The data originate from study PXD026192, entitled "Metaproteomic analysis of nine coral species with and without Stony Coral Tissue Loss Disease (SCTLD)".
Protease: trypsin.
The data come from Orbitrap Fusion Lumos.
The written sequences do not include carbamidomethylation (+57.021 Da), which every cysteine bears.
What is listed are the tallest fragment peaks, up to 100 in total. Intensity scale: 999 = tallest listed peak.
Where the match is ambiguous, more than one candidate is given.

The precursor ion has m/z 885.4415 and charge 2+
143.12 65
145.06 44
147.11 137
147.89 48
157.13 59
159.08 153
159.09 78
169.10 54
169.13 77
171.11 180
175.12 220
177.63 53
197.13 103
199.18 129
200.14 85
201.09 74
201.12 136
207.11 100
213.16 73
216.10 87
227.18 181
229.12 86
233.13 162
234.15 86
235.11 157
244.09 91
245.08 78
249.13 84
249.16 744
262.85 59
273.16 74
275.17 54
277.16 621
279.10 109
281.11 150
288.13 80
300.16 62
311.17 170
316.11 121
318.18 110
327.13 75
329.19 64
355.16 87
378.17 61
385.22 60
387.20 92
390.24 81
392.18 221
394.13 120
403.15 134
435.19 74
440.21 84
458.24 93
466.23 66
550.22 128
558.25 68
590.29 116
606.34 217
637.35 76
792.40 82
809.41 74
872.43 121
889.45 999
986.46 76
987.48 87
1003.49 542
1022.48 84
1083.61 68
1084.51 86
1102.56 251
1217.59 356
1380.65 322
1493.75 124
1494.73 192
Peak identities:
* 175.12 = y1
* 606.34 = y5
* 792.40 = y7
* 889.45 = y8
* 1003.49 = y9
* 1102.56 = y10
* 1217.59 = y11
* 1380.65 = y12
* 1493.75 = y13
* 277.16 = b2
* 390.24 = b3
* 385.22 = y3-17
* 872.43 = y8-17
* 986.46 = y9-17
* 249.16 = a2
* 199.18 = internal LL-28
* 227.18 = internal LL
* 244.09 = internal GEG
* 279.10 = internal YD
* 311.17 = internal VNP
* 378.17 = internal YDV
* 392.18 = internal LYD
Best match: YLLYDVNPGEGFNLR (prob. 90%)
Elemental formula: C82H120N20O24
Bond coverage: 9 of 14
Precursor neutral mass: 1768.868 Da
Order not fixed by the main ion series: Y1-L2, G9-E10, G11-L14